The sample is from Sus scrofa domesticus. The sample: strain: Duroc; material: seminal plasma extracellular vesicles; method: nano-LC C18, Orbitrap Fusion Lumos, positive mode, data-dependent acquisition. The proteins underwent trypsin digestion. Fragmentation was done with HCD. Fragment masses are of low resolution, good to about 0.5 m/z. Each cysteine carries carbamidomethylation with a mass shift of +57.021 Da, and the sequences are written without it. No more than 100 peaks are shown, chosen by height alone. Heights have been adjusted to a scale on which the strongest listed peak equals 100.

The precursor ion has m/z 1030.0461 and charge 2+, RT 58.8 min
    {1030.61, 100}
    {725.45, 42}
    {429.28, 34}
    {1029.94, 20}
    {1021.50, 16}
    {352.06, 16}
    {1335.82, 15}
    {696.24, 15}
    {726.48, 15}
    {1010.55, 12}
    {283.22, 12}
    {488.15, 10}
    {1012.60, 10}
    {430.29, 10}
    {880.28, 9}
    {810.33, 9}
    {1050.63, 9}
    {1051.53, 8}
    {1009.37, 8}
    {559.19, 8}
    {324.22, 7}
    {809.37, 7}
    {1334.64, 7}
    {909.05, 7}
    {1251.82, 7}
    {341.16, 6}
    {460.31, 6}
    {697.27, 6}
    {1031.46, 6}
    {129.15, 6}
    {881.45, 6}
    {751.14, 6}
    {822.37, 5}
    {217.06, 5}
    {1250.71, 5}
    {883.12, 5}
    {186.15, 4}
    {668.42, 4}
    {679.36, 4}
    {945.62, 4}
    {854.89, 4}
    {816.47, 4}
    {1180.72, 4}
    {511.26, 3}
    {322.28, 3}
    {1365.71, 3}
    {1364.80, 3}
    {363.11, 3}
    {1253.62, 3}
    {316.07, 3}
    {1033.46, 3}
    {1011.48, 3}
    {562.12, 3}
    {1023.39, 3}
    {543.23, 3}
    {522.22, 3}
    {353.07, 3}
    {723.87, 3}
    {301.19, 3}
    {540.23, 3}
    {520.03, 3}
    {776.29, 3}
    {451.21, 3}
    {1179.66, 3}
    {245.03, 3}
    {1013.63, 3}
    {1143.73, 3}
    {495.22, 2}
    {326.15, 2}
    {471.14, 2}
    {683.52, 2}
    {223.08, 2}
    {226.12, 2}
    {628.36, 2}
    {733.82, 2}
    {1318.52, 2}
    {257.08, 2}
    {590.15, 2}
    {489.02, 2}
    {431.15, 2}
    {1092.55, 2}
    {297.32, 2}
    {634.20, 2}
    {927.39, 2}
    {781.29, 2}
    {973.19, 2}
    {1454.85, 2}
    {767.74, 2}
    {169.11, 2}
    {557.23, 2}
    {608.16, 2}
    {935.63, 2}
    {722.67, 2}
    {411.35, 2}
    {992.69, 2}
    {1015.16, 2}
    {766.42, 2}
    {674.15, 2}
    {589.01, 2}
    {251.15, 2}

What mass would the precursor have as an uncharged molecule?
Neutral mass = 2 × (m/z − 1.00728) = 2058.078 Da.

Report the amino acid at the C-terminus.
Lysine, K.

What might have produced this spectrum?
[+42.0106]-SNPFAHLAEPLDPAQPGKK [good, 90%]

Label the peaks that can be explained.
{"725.45": "y7", "429.28": "y4", "696.24": "b6", "726.48": "y7 iso1", "488.15": "b4", "430.29": "y4 iso1", "880.28": "b8", "1050.63": "y10", "1009.37": "b9", "559.19": "b5", "324.22": "b3-NH3", "809.37": "b7", "1334.64": "b12", "341.16": "b3", "697.27": "b6 iso1", "129.15": "y1-H2O", "881.45": "b8 iso1", "751.14": "y14 2+", "822.37": "y8-H2O", "1250.71": "y12", "679.36": "b6-NH3", "1033.46": "y10-NH3", "540.23": "y5-NH3", "1179.66": "y11", "471.14": "b4-NH3", "226.12": "b2-H2O", "628.36": "y6", "257.08": "y2-H2O", "489.02": "b4 iso1", "781.29": "a7", "557.23": "y5"}

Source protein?
Cytoplasmic aconitate hydratase (ACO1, A0A0B8RTY4), residues 2 to 20.

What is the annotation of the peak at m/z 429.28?
Identity of m/z 429.28: y4 - the last 4 residues (PGKK), charge 1+.